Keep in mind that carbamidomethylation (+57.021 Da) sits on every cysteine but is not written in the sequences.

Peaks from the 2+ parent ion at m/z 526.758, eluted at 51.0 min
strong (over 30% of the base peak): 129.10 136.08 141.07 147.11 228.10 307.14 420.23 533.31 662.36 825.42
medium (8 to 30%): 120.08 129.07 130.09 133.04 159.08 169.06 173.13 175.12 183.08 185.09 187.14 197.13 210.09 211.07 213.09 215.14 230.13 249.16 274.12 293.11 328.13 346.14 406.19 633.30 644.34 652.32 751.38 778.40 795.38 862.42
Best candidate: [+42.0106]-ANYELLCK
Estimated probability: 0.75
Runners-up: none of these 0.25
Observed mass: 1051.501 Da
What each peak is: y1 at 147.11; y2 at 307.14; y3 at 420.23; y4 at 533.31; y5 at 662.36; y6 at 825.42; b2 at 228.10; y1-H2O at 129.10; y1-NH3 at 130.09; y5-H2O at 644.34; b2-H2O at 210.09; b2-NH3 at 211.07; int. LC at 274.12; int. YE at 293.11; int. YEL at 406.19; imm C(cam) at 133.04; imm Y at 136.08

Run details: The specimen is from Dicentrarchus labrax. Serum proteins run briefly into SDS-PAGE, excised as a single band, trypsin digested; peptides separated by reverse-phase nanoLC (Vanquish Neo) and analysed label-free on an Orbitrap Exploris 480. Recorded for this sample: material: blood serum. Protein digestion was performed with trypsin. Acquisition instrument: Orbitrap Exploris 480.